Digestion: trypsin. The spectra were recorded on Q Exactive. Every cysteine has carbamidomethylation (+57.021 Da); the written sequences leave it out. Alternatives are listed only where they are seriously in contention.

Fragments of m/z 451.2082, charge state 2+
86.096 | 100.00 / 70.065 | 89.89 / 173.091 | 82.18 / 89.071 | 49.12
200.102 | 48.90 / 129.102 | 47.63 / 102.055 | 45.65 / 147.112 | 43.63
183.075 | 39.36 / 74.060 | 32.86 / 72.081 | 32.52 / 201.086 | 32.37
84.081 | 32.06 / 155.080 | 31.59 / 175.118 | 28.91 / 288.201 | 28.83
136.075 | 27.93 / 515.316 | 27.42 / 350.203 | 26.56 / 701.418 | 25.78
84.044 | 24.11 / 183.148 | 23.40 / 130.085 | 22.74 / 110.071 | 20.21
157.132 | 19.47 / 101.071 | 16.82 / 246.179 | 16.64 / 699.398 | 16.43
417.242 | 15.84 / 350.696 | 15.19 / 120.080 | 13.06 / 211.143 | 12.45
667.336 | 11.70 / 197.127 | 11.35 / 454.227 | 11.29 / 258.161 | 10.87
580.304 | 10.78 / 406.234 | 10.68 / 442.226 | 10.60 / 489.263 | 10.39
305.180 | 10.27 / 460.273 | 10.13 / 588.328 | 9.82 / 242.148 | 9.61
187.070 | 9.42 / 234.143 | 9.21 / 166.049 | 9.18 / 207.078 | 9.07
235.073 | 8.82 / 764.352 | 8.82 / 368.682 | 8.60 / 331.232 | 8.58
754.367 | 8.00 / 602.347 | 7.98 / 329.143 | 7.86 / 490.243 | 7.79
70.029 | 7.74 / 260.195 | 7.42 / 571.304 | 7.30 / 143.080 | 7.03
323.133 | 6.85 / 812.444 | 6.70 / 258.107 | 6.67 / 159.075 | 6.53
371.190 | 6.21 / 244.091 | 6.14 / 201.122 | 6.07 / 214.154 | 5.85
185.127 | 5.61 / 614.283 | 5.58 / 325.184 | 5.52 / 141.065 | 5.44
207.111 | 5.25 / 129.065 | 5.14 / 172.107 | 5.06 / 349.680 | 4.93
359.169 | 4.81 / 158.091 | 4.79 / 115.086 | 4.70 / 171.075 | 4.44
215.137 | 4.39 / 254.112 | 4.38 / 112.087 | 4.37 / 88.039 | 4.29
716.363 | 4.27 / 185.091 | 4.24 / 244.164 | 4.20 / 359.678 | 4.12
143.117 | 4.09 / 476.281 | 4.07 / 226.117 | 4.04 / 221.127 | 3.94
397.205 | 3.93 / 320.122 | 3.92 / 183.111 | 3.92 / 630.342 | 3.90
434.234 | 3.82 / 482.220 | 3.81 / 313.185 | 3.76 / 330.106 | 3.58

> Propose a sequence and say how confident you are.
1. M[Oxidation]SSYELR: 99%

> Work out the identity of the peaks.
175.12 [y1]; 288.20 [y2]; 417.24 [y3]; 580.30 [y4]; 667.34 [y5]; 754.37 [y6]; 235.07 [b2]; 158.09 [y1-NH3]; 368.68 [y6-H2O(2+)]; 171.08 [b2-CH4SO]; 258.11 [b3-CH4SO]; 207.08 [a2]; 84.04 [E-H2O immonium]; 86.10 [L/I immonium]; 102.06 [E immonium]; 112.09 [R-NH3 immonium]; 136.08 [Y immonium]

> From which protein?
Calpain 9 (CAPN9, A0A671TLG5), residues 606 to 612; it is shared, with other genes numbering 10.

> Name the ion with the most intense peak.
m/z 86.096, ion L/I immonium, the immonium ion of leucine or isoleucine.